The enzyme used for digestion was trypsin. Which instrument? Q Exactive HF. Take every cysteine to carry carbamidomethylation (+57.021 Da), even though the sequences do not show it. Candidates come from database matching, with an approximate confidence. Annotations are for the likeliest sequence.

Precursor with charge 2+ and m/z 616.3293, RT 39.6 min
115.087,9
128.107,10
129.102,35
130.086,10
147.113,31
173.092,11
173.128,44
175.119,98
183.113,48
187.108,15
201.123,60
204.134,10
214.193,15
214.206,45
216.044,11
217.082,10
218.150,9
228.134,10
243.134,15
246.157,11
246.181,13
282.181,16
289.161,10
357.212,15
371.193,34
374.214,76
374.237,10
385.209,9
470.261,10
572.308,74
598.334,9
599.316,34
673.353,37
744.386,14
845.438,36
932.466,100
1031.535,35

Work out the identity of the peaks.
129.10 y1-18, 130.09 y1-17, 147.11 y1, 173.09 internal-TA, 173.13 a2, 183.11 b2-18, 187.11 internal-VS, 201.12 b2, 218.15 y2, 282.18 b3-18, 371.19 internal-TATP, 470.26 b5-18, 572.31 y6, 673.35 y7, 744.39 y8, 845.44 y9, 932.47 y10, 1031.54 y11

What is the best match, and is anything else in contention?
VTVSTATPAGEAK
Confidence: secure, 99%

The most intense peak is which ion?
What appears at m/z 932.466 is y10, namely the last 10 residues (STATPAGEAK), charge 1+.

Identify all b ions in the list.
b2.